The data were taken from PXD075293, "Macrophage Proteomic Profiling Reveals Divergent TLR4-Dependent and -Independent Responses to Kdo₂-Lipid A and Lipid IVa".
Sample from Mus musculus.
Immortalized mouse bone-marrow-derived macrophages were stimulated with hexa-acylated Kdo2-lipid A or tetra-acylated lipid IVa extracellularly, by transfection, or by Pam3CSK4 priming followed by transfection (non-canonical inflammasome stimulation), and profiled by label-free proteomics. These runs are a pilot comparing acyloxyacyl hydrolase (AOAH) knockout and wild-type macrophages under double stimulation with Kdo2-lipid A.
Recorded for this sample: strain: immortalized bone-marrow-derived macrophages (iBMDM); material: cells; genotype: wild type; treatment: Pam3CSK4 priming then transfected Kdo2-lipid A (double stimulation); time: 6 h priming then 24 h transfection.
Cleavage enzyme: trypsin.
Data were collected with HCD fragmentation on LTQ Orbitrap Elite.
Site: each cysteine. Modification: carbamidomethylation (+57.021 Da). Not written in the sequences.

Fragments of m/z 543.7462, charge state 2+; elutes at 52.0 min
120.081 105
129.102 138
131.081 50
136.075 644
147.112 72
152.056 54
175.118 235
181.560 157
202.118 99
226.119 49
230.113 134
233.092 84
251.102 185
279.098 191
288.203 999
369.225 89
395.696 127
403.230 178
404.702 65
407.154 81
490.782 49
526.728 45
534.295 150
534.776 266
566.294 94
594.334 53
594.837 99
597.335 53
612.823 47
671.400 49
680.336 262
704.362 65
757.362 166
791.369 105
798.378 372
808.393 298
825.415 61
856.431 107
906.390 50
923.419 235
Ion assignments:
136.075 Y immonium
175.118 y1
251.102 a2
279.098 b2
288.203 y2
395.696 y6-18^2
403.230 y3
404.702 y6^2
407.154 b3
566.294 y4
680.336 y5
791.369 y6-17
808.393 y6
906.390 y7-17
923.419 y7
Proposed sequence: YDQNYDIR
Est. probability: 0.99
Theoretical neutral mass: 1085.4778 Da
Precursor mass error: +0.1 ppm
Intensity explained: 59%
Cleavages seen: 7 of 7
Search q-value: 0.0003
Neutral mass: 1085.478 Da
Residues the ladder does not order: none